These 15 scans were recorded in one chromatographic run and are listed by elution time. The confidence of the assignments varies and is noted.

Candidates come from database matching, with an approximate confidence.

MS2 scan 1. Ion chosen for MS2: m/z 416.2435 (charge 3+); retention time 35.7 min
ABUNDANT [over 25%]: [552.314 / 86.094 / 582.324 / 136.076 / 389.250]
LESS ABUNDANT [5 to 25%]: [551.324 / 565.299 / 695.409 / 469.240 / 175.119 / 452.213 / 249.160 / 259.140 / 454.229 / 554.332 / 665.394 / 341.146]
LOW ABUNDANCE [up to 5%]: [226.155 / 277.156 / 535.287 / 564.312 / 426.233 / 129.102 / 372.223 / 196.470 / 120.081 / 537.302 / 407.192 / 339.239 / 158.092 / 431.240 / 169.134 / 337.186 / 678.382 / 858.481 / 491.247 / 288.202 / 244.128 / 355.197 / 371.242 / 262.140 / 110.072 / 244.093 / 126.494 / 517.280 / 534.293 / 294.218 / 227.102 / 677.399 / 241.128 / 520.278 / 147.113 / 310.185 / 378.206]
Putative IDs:
- KPENLLYLTR: 99%
Fragment assignments: y4 = 552.314, b5 = 582.324, immonium Y = 136.076, y3 = 389.250, b5-NH3 = 565.299, b6 = 695.409, b4 = 469.240, y1 = 175.119, b4-NH3 = 452.213, int. LY-CO = 249.160, y2-NH3 = 259.140, int. PENL = 454.229, a5 = 554.332, y5 = 665.394, int. PEN = 341.146, b2 = 226.155, int. LY = 277.156, y4-NH3 = 535.287, b5-H2O = 564.312, y3-NH3 = 372.223, y1-NH3 = 158.092, b3-H2O = 337.186, b6-NH3 = 678.382, b3 = 355.197, y3-H2O = 371.242, int. EN = 244.093, int. PE = 227.102, b6-H2O = 677.399

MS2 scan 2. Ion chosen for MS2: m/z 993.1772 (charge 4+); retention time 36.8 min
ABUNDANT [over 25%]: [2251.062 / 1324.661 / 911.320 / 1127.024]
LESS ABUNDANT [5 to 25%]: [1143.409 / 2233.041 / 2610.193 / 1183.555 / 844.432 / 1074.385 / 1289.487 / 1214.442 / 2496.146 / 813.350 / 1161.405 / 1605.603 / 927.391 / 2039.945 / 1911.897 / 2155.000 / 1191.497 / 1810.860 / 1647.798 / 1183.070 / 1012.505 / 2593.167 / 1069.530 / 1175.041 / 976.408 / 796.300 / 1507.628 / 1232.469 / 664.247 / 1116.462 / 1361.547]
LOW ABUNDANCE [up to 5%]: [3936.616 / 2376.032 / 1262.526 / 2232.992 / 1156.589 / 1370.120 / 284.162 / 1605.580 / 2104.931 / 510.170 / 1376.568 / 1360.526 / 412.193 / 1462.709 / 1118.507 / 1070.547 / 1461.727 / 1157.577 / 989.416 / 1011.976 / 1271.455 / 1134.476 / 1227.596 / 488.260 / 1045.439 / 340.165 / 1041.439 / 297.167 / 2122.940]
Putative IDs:
- RAS(+79.97)DATNDYSAGANMNPNQTYGEHPASGPAPSTAGFHK: 95%
Fragment assignments: y22 = 2251.062, y14 = 1324.661, b8 = 911.320, b10-H2O = 1143.409, y22-H2O = 2233.041, y25 = 2610.193, y8 = 844.432, b9 = 1074.385, b12 = 1289.487, b11-H2O = 1214.442, y24 = 2496.146, b8-H3PO4 = 813.350, b10 = 1161.405, b15 = 1605.603, y20 = 2039.945, y19 = 1911.897, b12-H3PO4 = 1191.497, y18 = 1810.860, y17 = 1647.798, y23++ = 1183.070, y10 = 1012.505, y25-NH3 = 2593.167, y11 = 1069.530, b9-H3PO4 = 976.408, b7 = 796.300, b15-H3PO4 = 1507.628, b11 = 1232.469, b6-H2O = 664.247, b13-H3PO4 = 1262.526, y12 = 1156.589, b4 = 510.170, b14-H3PO4 = 1376.568, b13 = 1360.526, b4-H3PO4 = 412.193, y15 = 1461.727, y20-NH3++ = 1011.976, b12-H2O = 1271.455, b11-H3PO4 = 1134.476, y13 = 1227.596, y4 = 488.260, int. PNQ = 340.165, b3-H3PO4 = 297.167

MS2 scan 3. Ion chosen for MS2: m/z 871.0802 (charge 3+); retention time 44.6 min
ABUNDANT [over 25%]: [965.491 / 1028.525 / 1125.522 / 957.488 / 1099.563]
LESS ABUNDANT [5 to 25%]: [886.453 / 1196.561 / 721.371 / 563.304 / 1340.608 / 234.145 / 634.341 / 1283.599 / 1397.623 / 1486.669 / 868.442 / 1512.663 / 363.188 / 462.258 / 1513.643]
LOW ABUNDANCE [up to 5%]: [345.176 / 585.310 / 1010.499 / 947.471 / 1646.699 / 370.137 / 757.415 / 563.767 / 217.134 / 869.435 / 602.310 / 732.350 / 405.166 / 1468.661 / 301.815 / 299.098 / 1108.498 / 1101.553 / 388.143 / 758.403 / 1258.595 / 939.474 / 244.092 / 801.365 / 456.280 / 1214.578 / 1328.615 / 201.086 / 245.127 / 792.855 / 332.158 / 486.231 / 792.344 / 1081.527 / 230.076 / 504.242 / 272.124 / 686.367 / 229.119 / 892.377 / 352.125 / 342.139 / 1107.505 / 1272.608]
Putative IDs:
- KVLDETAEAAAN(+0.98)GGSAC(+57.02)PFSATVESK: 99%
Fragment assignments: y9 = 965.491, b10 = 1028.525, y10 = 1125.522, b9 = 957.488, b11 = 1099.563, b8 = 886.453, y11 = 1196.561, y7 = 721.371, y5 = 563.304, y13 = 1340.608, y2 = 234.145, y6 = 634.341, y12 = 1283.599, y14 = 1397.623, y8 = 868.442, y15 = 1512.663, y3 = 363.188, y4 = 462.258, y3-H2O = 345.176, y9-H2O = 947.471, b7 = 757.415, int. PF-CO = 217.134, b8-NH3 = 869.435, y10-NH3 = 1108.498, b9-H2O = 939.474, int. AN(+0.98)G = 244.092, b4 = 456.280, b12 = 1214.578, int. AE = 201.086, int. PF = 245.127, int. PFS = 332.158, y16++ = 792.344, int. N(+0.98)GG = 230.076, int. PFSAT = 504.242, int. AEA = 272.124, b6 = 686.367, int. LD = 229.119, y10-H2O = 1107.505

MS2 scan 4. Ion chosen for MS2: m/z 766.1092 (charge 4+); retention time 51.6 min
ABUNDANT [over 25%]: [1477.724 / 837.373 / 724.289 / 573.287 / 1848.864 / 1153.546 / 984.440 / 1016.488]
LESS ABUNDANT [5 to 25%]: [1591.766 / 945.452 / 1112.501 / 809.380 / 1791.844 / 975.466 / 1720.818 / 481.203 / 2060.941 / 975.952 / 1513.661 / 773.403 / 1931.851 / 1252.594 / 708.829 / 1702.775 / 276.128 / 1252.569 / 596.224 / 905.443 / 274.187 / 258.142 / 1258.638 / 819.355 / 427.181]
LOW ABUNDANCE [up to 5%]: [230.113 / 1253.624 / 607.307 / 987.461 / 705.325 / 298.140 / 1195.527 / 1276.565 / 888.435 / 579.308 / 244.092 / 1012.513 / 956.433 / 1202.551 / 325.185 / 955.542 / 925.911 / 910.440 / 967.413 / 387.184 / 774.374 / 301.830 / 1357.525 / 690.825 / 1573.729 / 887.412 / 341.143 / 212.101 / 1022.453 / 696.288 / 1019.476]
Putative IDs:
- DDLHN(+0.98)QIFQTGAENPGAVHAGDSLPAEEK: 90%
- DDLHNQ(+0.98)IFQTGAENPGAVHAGDSLPAEEK: 5%
The fragments leave the site open.
Fragment assignments for the first candidate: y15 = 1477.724, b7 = 837.373, b6 = 724.289, y5 = 573.287, y19 = 1848.864, y11 = 1153.546, b8 = 984.440, y10 = 1016.488, y16 = 1591.766, y9 = 945.452, b9 = 1112.501, a7 = 809.380, y18 = 1791.844, y20++ = 975.466, y17 = 1720.818, b4 = 481.203, y21-NH3 = 2060.941, y7 = 773.403, b5 = 596.224, y2-H2O = 258.142, b7-H2O = 819.355, int. PAEE = 427.181, int. QT = 230.113, int. PAE = 298.140, b10-H2O = 1195.527, y8 = 888.435, int. N(+0.98)Q = 244.092, int. PGAV = 325.185, b8-NH3 = 967.413, y3-H2O = 387.184, int. ENP = 341.143, int. NP = 212.101

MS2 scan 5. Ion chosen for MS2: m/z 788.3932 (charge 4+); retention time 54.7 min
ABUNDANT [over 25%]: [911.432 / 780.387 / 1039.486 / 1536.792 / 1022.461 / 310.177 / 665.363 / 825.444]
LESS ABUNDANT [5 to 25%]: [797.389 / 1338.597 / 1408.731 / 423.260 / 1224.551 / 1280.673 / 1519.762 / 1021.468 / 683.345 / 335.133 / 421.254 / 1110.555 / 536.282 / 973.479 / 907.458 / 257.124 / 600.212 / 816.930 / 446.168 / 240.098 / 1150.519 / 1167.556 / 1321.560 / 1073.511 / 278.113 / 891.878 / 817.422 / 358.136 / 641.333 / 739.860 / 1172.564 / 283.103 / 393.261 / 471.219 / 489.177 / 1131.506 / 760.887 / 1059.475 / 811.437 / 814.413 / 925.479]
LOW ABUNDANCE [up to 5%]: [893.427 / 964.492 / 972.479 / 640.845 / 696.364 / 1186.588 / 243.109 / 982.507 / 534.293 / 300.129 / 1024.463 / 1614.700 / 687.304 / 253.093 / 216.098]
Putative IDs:
- GIIHDFNKGQGIQQLYNGQQMDNQLYK: 99%
Fragment assignments: y7 = 911.432, y6 = 780.387, y8 = 1039.486, b14 = 1536.792, y8-NH3 = 1022.461, y2 = 310.177, y5 = 665.363, b15++ = 825.444, b7 = 797.389, y11 = 1338.597, b13 = 1408.731, y3 = 423.260, y10 = 1224.551, b12 = 1280.673, b14-NH3 = 1519.762, y8-H2O = 1021.468, b6 = 683.345, int. YNG = 335.133, b4 = 421.254, b10 = 1110.555, b5 = 536.282, int. QQ = 257.124, b15-NH3++ = 816.930, y9-NH3 = 1150.519, y9 = 1167.556, y11-NH3 = 1321.560, int. YN = 278.113, int. DNQ = 358.136, a4 = 393.261, int. DNQL = 471.219, int. QMDN = 489.177, b8 = 925.479, y7-H2O = 893.427, b9-H2O = 964.492, b12++ = 640.845, b13-NH3++ = 696.364, int. NQ = 243.109, b9 = 982.507, y4-NH3 = 534.293, int. NGQ = 300.129, int. HD = 253.093

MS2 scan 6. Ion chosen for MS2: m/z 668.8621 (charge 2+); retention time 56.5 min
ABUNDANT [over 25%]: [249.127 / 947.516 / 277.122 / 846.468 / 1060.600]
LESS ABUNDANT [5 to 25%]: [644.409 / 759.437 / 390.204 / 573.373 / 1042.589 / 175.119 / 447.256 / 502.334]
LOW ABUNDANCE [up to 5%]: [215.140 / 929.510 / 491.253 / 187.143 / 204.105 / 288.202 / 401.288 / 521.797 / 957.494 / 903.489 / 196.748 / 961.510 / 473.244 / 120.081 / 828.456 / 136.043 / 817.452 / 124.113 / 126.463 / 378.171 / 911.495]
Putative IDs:
- M(+31.99)ILTSDAATILR: 85%
Fragment assignments: a2 = 249.127, y9 = 947.516, b2 = 277.122, y8 = 846.468, y10 = 1060.600, y6 = 644.409, y7 = 759.437, b3 = 390.204, y5 = 573.373, y10-H2O = 1042.589, y1 = 175.119, y4 = 502.334, int. LT = 215.140, y9-H2O = 929.510, b4 = 491.253, int. LT-CO = 187.143, y2 = 288.202, y3 = 401.288, y10-H2O++ = 521.797, b4-H2O = 473.244, y8-H2O = 828.456, a1 = 136.043

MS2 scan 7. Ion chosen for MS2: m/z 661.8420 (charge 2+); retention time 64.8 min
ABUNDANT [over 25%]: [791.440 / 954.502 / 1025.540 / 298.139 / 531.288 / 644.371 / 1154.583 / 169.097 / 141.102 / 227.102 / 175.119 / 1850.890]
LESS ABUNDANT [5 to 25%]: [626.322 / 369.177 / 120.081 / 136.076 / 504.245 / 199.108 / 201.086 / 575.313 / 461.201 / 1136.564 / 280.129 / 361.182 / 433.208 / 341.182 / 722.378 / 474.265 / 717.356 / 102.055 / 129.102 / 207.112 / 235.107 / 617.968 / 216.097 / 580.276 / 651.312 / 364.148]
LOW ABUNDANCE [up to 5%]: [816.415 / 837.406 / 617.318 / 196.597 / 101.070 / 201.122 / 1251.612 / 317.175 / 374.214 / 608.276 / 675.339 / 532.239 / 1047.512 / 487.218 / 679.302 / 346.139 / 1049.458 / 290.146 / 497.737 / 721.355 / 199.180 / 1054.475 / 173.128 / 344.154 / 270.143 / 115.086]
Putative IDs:
- APEAYFLGLADR: 99%
Fragment assignments: y7 = 791.440, y8 = 954.502, y9 = 1025.540, b3 = 298.139, y5 = 531.288, y6 = 644.371, y10 = 1154.583, b2 = 169.097, a2 = 141.102, int. PE = 227.102, y1 = 175.119, y11++ = 626.322, b4 = 369.177, immonium F = 120.081, immonium Y = 136.076, a5 = 504.245, int. PE-CO = 199.108, int. EA = 201.086, int. PEAY = 461.201, y10-H2O = 1136.564, b3-H2O = 280.129, y3 = 361.182, a4 = 341.182, y4 = 474.265, immonium E = 102.055, int. AY-CO = 207.112, int. AY = 235.107, a6 = 651.312, int. EAY = 364.148, y11-H2O++ = 617.318, b5 = 532.239, b6 = 679.302, int. EAY-H2O = 346.139, y2 = 290.146, int. PEAYFL = 721.355, y3-NH3 = 344.154, a3 = 270.143

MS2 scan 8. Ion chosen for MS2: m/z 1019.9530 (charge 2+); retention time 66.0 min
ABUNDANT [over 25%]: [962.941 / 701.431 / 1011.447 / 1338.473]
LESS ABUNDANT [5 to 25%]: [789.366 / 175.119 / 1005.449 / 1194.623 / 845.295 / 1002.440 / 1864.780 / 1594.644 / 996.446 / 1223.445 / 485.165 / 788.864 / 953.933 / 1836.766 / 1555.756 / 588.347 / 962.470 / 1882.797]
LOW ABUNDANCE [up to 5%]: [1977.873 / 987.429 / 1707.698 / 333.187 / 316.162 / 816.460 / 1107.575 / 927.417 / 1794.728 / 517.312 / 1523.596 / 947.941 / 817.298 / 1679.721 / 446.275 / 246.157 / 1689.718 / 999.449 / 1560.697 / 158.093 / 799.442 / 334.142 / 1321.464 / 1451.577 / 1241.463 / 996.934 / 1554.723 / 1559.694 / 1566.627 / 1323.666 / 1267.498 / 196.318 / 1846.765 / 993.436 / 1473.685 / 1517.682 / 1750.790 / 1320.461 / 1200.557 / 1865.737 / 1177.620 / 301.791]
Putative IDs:
- DAFESGSESYQDIAALSAR and a sodium ion in place of a proton (+21.982 Da), position not fixed by the fragments: 90%
Fragment assignments: y7 = 701.431, precursor-NH3++ = 1011.447, b12 = 1338.473, y1 = 175.119, y11 = 1194.623, b8 = 845.295, b18 = 1864.780, b11 = 1223.445, b4 = 485.165, y18-NH3++ = 953.933, y6 = 588.347, y3 = 333.187, y3-NH3 = 316.162, y8 = 816.460, y10 = 1107.575, y5 = 517.312, a8 = 817.298, y4 = 446.275, y2 = 246.157, b16-NH3 = 1689.718, y1-NH3 = 158.093, y8-NH3 = 799.442, b3 = 334.142, b12-NH3 = 1321.464, b13 = 1451.577, y15 = 1554.723, y12 = 1323.666, b18-H2O = 1846.765, b12-H2O = 1320.461

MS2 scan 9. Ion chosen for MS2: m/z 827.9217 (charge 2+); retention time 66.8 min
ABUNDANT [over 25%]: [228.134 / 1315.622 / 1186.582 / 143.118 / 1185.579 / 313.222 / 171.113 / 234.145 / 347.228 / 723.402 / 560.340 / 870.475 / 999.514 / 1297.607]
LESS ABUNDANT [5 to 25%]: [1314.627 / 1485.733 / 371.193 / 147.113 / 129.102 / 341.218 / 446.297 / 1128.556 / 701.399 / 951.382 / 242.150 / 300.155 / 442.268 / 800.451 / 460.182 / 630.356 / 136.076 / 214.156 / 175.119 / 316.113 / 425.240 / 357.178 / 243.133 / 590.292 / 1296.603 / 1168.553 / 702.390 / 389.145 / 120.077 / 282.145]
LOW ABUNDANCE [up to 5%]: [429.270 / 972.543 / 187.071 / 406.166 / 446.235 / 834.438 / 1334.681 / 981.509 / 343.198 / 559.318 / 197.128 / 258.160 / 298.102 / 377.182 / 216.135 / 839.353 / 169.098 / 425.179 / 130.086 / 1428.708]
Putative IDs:
- VAGIQ(+0.98)GEEFYNVLSK: 95%
Fragment assignments: b3 = 228.134, y10 13C = 1186.582, a2 = 143.118, y10 = 1185.579, a4 = 313.222, b2 = 171.113, y2 = 234.145, y3 = 347.228, y6 = 723.402, y5 = 560.340, y7 = 870.475, y8 = 999.514, y11 = 1314.627, int. AGIQ(+0.98) = 371.193, y1 = 147.113, y1-H2O = 129.102, b4 = 341.218, y4 = 446.297, y9 = 1128.556, int. AGI = 242.150, int. GIQ(+0.98) = 300.155, immonium Y = 136.076, int. Q(+0.98)GE = 316.113, int. GIQ(+0.98)G = 357.178, int. IQ(+0.98) = 243.133, y11-H2O = 1296.603, y10-NH3 = 1168.553, y4-NH3 = 429.270, int. Q(+0.98)G = 187.071, y8-H2O = 981.509, int. Q(+0.98)GE-H2O = 298.102, int. YNV = 377.182, y2-H2O = 216.135, int. FYN = 425.179, y1-NH3 = 130.086

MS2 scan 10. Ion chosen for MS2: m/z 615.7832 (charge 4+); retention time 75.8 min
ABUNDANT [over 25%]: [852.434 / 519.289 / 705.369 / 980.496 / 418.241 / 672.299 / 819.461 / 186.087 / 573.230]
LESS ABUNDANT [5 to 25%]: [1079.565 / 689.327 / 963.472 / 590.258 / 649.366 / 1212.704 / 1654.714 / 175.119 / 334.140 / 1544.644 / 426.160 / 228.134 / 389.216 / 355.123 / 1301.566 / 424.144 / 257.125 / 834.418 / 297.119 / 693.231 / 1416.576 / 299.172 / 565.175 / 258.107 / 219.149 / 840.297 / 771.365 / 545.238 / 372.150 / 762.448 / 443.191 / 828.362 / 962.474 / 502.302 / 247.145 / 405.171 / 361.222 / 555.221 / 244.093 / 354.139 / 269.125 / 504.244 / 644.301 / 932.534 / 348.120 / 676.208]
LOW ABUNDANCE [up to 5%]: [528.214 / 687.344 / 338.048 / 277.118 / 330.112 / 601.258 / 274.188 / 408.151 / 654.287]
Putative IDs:
- ANAGEFVVQGADC(+119.00)VQFWTGSVR: 85%
Fragment assignments: y7 = 852.434, y5 = 519.289, y6 = 705.369, y8 = 980.496, y4 = 418.241, b7-NH3 = 672.299, b2 = 186.087, b6-NH3 = 573.230, y9 = 1079.565, b7 = 689.327, y8-NH3 = 963.472, b6 = 590.258, y14-H2O = 1654.714, y1 = 175.119, int. GEF = 334.140, b5-NH3 = 426.160, int. VQ = 228.134, y10 = 1301.566, b3 = 257.125, b4-NH3 = 297.119, int. DC(+119.00)VQ = 565.175, int. AGE = 258.107, int. FV-CO = 219.149, b8-NH3 = 771.365, int. NAGE = 372.150, b5 = 443.191, int. FV = 247.145, y3 = 361.222, int. GAD = 244.093, int. DC(+119.00) = 338.048, int. EF = 277.118, y2 = 274.188

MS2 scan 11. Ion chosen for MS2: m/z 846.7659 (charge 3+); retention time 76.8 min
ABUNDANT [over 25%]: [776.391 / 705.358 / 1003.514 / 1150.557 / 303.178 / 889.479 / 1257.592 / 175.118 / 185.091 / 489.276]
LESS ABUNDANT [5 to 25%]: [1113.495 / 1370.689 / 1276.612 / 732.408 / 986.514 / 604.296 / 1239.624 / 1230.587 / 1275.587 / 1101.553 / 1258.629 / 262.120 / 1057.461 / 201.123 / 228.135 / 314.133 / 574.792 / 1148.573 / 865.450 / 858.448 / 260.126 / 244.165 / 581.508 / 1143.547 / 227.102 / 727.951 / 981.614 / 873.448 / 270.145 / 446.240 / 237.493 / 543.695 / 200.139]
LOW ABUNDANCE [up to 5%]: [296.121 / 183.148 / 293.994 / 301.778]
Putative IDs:
- TASLLSHYLDSSLFNLATDEGKR: 99%
Fragment assignments: y7 = 776.391, y6 = 705.358, y9 = 1003.514, y8 = 889.479, b12-H2O = 1257.592, y1 = 175.118, y4 = 489.276, b13-H2O = 1370.689, b9 = 986.514, y5 = 604.296, b10 = 1101.553, int. FN = 262.120, int. SL = 201.123, int. NL = 228.135, b3 = 260.126, b8 = 873.448, int. FNLA = 446.240, int. NL-CO = 200.139

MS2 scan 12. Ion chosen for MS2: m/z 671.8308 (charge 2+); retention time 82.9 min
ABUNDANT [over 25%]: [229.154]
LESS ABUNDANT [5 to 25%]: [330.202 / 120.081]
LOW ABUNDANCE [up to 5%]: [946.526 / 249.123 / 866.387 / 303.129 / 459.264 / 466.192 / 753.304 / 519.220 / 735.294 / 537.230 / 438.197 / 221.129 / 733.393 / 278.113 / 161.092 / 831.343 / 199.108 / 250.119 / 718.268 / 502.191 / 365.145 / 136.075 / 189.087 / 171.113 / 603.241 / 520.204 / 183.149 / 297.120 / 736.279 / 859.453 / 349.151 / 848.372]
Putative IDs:
- TSNYATDIFTPL: 99%
Fragment assignments: y2 = 229.154, y3 = 330.202, immonium F = 120.081, int. FT = 249.123, b8 = 866.387, b3 = 303.129, y4-H2O = 459.264, b4 = 466.192, b7 = 753.304, b5-H2O = 519.220, b7-H2O = 735.294, b5 = 537.230, a4 = 438.197, int. FT-CO = 221.129, int. NY = 278.113, a2 = 161.092, int. TP = 199.108, int. NY-CO = 250.119, int. SNY = 365.145, immonium Y = 136.075, b2 = 189.087, int. TP-CO = 171.113, b5-NH3 = 520.204, b7-NH3 = 736.279, y8-H2O = 859.453, int. NYA = 349.151, b8-H2O = 848.372

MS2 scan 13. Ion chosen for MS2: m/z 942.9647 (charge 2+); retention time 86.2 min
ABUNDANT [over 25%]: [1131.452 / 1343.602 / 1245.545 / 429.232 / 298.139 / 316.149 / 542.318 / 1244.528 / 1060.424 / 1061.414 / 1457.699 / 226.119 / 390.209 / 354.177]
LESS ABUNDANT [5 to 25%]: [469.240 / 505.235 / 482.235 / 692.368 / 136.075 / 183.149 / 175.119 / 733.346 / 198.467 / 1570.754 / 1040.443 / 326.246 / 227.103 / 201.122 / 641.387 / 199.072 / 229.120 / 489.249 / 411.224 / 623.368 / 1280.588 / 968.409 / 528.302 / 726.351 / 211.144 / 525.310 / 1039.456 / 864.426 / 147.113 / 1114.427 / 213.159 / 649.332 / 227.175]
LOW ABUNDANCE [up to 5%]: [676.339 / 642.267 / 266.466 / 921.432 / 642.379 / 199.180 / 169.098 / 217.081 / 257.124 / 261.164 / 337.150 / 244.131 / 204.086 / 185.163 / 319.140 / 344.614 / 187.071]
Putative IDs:
- DTVLIVLADDD(-18.01)LDDGSAR: 30%
- DTVLIVLAD(-18.01)DDLDDGSAR: 30%
- DTVLIVLADD(-18.01)DLDDGSAR: 30%
The fragments leave the site open.
Fragment assignments for the first candidate: y11 = 1131.452, y13 = 1343.602, b4 = 429.232, b3-H2O = 298.139, b3 = 316.149, b5 = 542.318, y12 = 1244.528, y10 = 1060.424, y4 = 390.209, y5 = 505.235, y1 = 175.119, y7 = 733.346, int. VLI = 326.246, int. TV = 201.122, b6 = 641.387, b2-H2O = 199.072, int. LD = 229.120, b4-H2O = 411.224, b6-H2O = 623.368, y11-NH3 = 1114.427, int. VL = 213.159, int. LI = 227.175, int. LI-CO = 199.180, b2 = 217.081, int. VL-CO = 185.163, int. AD = 187.071

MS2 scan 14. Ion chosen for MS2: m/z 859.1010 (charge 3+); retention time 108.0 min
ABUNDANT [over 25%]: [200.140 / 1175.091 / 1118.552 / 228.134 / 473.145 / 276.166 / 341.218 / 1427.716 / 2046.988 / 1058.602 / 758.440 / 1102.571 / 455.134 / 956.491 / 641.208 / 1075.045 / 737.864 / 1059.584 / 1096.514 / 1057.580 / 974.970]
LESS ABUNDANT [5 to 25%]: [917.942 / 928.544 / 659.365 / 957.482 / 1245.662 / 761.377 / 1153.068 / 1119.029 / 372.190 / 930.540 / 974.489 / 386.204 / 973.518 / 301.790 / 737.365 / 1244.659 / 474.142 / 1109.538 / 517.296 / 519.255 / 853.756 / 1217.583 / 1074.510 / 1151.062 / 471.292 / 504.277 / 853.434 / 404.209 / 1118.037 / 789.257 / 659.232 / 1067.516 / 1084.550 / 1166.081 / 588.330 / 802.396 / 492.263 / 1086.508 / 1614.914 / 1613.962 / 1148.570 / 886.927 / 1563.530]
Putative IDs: unknown

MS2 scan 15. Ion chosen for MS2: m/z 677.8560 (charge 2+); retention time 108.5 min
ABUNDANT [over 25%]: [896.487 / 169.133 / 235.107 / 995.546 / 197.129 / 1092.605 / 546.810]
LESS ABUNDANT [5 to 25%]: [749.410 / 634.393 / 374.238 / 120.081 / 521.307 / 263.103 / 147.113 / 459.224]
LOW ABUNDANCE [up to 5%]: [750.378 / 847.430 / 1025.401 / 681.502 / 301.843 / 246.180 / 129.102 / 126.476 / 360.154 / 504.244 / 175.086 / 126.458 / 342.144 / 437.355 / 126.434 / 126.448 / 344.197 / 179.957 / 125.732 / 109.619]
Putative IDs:
- DFPVFDLFGAVK: 99%
Fragment assignments: y8 = 896.487, int. PV-CO = 169.133, a2 = 235.107, y9 = 995.546, int. PV = 197.129, y10 = 1092.605, y10++ = 546.810, y7 = 749.410, y6 = 634.393, y4 = 374.238, immonium F = 120.081, y5 = 521.307, b2 = 263.103, y1 = 147.113, b4 = 459.224, y2 = 246.180, y1-H2O = 129.102, b3 = 360.154, b3-H2O = 342.144, int. FPV = 344.197

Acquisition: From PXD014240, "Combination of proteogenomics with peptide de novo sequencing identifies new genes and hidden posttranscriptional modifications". Sampled organism(s): Sordaria macrospora. The sample: strain: R19027 (wild type); genotype: wild type; genome: PRJNA391581; material: mycelium; time: 7 days; medium: BMM liquid medium; method: trypsin digestion, pH 8. Digestion enzyme: trypsin.